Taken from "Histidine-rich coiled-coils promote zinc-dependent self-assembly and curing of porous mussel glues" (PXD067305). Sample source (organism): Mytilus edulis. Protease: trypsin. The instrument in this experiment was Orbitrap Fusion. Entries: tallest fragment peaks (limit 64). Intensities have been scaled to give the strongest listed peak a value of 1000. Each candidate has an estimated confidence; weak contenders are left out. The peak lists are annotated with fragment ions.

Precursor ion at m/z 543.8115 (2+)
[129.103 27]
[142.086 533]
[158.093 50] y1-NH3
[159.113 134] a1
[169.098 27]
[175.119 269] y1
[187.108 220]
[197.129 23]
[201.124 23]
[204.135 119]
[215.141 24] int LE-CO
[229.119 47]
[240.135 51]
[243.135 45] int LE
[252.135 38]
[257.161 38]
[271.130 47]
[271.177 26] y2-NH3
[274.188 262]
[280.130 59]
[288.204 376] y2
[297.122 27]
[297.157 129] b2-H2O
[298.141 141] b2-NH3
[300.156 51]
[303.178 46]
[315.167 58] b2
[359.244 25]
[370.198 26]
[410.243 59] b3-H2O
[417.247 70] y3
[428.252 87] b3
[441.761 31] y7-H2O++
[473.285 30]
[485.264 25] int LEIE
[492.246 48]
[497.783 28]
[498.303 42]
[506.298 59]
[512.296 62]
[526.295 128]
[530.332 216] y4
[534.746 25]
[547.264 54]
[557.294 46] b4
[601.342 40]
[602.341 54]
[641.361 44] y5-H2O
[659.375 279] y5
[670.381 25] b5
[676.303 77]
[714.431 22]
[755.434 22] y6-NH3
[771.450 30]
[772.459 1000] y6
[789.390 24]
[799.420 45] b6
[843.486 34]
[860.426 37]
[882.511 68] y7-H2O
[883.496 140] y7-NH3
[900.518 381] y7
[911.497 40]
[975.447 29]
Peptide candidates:
1) K(cm)QLEIEIR (0.75)
2) another sequence or form (0.25)